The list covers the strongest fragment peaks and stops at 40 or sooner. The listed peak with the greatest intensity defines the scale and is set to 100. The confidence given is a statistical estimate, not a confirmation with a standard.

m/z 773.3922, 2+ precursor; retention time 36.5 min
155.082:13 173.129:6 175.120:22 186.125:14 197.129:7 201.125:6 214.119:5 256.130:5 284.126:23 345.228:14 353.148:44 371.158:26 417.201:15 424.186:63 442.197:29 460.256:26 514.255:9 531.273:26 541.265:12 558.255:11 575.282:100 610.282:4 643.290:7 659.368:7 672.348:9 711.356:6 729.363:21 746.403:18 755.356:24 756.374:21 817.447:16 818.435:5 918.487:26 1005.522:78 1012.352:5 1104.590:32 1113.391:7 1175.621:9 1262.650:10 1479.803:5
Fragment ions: 175.120 y1 | 531.273 y4 | 659.368 y5 | 746.403 y6 | 817.447 y7 | 918.487 y8 | 1005.522 y9 | 1104.590 y10 | 1175.621 y11 | 1262.650 y12 | 155.082 b2 | 284.126 b3 | 371.158 b4 | 442.197 b5 | 541.265 b6 | 353.148 b4-H2O | 424.186 b5-H2O | 610.282 b7-H2O | 256.130 a3
Suggested sequence: [+26.0157]-AGESAVSTASKPQMR (0.90)
Theoretical neutral mass: 1544.7617 Da
Precursor error: +5.3 ppm
Matched intensity: 59%
Measured neutral mass: 1544.770 Da
Order taken from the database: A1-G2, P12-M14

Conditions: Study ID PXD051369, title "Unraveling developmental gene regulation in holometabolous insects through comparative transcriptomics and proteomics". organism=Bombyx mori. Sample details: material: whole animal; time: egg, freshly laid (white); stage: egg. The protease here was trypsin. Mass spectrometer Orbitrap Exploris 480, fragmentation HCD.